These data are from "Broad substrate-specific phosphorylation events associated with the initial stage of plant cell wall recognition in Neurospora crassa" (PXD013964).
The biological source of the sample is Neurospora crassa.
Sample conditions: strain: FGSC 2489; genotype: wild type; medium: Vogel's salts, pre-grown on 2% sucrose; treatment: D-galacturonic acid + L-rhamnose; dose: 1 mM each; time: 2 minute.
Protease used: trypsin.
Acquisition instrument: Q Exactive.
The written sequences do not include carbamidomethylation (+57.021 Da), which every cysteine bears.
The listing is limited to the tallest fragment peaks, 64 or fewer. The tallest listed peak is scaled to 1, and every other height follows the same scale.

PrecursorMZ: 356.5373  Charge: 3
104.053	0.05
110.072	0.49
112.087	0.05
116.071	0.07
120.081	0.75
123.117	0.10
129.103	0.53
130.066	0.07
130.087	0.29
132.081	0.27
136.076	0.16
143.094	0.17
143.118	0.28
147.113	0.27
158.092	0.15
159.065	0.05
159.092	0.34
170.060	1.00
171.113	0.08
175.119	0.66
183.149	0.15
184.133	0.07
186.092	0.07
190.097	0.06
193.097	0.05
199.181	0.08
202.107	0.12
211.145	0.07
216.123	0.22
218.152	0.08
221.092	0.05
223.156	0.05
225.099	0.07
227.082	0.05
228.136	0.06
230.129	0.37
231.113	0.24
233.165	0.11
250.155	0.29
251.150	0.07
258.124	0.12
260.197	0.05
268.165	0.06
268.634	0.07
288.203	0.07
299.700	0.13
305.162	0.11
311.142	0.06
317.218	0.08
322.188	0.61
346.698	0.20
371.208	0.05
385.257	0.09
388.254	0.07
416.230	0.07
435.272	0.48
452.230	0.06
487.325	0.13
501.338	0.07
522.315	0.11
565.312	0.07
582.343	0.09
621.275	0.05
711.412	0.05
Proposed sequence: WGLSHGIGLK [0.99]
Chemical formula: C50H78N14O12
Mass error: -2.1 ppm
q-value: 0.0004
Protein: Pyruvate kinase (ace-8, Q7RVA8)
Precursor neutral mass: 1066.590 Da
Order not fixed by the main ion series: W1-L3, S4-H5, G6-I7
Fragment ions:
129.103 y1-H2O
110.072 imm(H)
159.092 imm(W)
130.087 y1-NH3
147.113 y1
487.325 y5
317.218 y3
711.412 y7
260.197 y2